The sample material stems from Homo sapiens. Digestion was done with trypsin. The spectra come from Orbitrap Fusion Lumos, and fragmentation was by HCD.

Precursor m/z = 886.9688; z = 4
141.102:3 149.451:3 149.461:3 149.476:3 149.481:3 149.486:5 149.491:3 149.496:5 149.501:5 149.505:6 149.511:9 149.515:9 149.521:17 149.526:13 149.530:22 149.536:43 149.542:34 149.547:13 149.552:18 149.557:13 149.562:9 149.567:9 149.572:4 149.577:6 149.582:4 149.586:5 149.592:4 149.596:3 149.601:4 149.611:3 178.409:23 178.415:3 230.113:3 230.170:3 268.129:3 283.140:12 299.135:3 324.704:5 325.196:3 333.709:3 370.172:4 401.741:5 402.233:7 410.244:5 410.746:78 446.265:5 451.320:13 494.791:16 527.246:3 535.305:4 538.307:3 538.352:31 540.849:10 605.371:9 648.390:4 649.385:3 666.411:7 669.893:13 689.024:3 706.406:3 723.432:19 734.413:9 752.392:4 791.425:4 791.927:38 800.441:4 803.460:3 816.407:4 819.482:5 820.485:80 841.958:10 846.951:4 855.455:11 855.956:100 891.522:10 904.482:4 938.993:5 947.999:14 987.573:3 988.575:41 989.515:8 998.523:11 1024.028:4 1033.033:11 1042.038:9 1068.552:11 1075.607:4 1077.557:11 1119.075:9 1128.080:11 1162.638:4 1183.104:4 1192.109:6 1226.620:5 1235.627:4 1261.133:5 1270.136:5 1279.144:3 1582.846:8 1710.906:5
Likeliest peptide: (tmtpro)-TEIK(tmtpro)EEEDQPSTSATQSSPAPGQSK(tmtpro)
P(correct): 99%
Alternatives: n/a
PTMs: a TMTpro tag on the N-terminus, a TMTpro tag on K4 and a TMTpro tag on K25
Molecular formula: C131[13C]21H249N33[15N]6O56
Calculated mass: 3543.8362 Da
Error: +2.8 ppm
Cleavages seen: 23 of 24
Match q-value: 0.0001
Protein match: Histone acetyltransferase p300 (EP300, Q09472)
Taxon: Homo sapiens
Measured neutral mass: 3543.846 Da
Order taken from the database: T1-E2
Explained peaks: 451.320 y1, 538.352 y2, 666.411 y3, 333.709 y3++, 723.432 y4, 820.485 y5, 410.746 y5++, 891.522 y6, 446.265 y6++, 988.575 y7, 494.791 y7++, 1075.607 y8, 538.307 y8++, 1162.638 y9, 535.305 b2, 648.390 b3, 540.849 b4++, 605.371 b5++, 669.893 b6++, 734.413 b7++, 1582.846 b8, 791.927 b8++, 1710.906 b9, 855.956 b9++, 904.482 b10++, 947.999 b11++, 998.523 b12++, 1042.038 b13++, 1077.557 b14++, 1128.080 b15++, 1192.109 b16++, 1235.627 b17++, 1279.144 b18++, 649.385 y3-NH3, 324.704 y3-H2O++, 325.196 y3-NH3++, 706.406 y4-NH3, 803.460 y5-NH3, 401.741 y5-H2O++, 402.233 y5-NH3++, 846.951 b9-H2O++, 938.993 b11-H2O++, 989.515 b12-H2O++, 1033.033 b13-H2O++, 1068.552 b14-H2O++, 1119.075 b15-H2O++, 1183.104 b16-H2O++, 1226.620 b17-H2O++, 1270.136 b18-H2O++, 230.113 int(TQ), 283.140 int(PGQ), 370.172 int(PGQS)